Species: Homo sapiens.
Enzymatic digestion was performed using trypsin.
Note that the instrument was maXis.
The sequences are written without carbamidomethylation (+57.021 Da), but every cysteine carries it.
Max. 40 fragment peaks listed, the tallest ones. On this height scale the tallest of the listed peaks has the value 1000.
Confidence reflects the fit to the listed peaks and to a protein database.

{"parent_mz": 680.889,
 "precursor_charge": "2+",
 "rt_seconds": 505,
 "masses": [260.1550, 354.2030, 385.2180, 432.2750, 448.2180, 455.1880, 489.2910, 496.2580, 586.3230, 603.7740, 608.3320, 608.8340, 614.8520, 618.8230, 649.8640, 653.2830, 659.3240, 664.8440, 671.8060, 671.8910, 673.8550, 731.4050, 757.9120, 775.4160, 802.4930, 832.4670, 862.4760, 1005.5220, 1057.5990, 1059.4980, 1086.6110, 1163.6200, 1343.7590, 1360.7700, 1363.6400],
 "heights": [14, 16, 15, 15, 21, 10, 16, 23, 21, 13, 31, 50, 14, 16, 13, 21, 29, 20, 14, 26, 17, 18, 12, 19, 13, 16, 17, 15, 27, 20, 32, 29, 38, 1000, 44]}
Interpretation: RFKPTLSQQQK (strong)
Theoretical neutral mass: 1359.7623 Da; Explained intensity: 66%; Backbone bonds with an ion: 5 of 10; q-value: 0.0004; Neutral mass: 1359.763 Da
Annotation: b(3) (432.2750); precursor-H2O 2+ (671.8910); y(6) (731.4050); y(7) (832.4670); y(9) (1057.5990); b(9) (1086.6110); precursor (1360.7700)